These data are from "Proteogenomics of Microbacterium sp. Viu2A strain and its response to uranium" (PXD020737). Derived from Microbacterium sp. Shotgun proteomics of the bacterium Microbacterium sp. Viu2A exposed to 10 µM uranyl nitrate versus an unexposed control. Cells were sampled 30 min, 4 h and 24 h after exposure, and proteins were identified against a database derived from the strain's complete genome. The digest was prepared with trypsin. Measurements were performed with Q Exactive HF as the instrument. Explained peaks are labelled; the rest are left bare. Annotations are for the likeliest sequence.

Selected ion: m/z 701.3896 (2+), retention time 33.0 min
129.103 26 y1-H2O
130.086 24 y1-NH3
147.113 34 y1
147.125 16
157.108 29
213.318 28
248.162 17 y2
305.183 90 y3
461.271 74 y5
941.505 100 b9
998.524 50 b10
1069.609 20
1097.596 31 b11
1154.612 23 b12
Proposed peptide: RPLLASSTDGVGTK (fairly high)
PTMs: none
Formula: C59H104N18O21
Calculated mass: 1400.7623 Da
Intensity explained: 84%
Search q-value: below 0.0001
Protein match: Phosphoribosylformylglycinamidine cyclo-ligase (purM, A0A4Y4B8Z0)